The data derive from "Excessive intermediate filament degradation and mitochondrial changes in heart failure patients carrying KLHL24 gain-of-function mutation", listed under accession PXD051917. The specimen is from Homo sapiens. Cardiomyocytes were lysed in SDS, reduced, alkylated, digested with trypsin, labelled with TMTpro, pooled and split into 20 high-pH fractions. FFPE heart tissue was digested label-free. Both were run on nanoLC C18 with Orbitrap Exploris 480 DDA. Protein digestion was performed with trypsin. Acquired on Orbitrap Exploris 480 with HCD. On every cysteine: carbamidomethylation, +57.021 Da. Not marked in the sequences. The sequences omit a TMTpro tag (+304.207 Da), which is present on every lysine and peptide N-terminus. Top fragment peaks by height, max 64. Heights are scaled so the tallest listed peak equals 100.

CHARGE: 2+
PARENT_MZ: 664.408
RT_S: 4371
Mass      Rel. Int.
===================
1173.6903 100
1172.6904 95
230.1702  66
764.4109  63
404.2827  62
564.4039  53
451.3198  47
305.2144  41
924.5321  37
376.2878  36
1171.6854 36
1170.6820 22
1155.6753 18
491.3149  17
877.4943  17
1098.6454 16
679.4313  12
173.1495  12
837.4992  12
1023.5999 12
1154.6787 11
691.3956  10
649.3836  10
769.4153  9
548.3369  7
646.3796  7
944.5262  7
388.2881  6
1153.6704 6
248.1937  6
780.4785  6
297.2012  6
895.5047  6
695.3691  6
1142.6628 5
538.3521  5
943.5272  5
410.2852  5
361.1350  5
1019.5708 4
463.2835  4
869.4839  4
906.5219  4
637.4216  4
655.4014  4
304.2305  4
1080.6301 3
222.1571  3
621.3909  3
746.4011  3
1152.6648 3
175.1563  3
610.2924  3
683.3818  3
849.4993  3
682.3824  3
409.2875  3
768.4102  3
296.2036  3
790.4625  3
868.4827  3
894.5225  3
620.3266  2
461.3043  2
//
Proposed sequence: VSGTDLK
Probability: 0.99
Cleavages seen: 6 of 6
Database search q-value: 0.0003
Organism: Homo sapiens
Observed mass: 1326.801 Da
Fragment ions:
305.2144 cleaved tag
361.1350 internal SGTD
376.2878 a1
404.2827 b1
451.3198 y1
491.3149 b2
548.3369 b3
564.4039 y2
621.3909 a4
649.3836 b4
655.4014 precursor-H2O++
679.4313 y3
746.4011 b5-H2O
764.4109 b5
780.4785 y4
837.4992 y5
849.4993 a6
877.4943 b6
906.5219 y6-H2O
924.5321 y6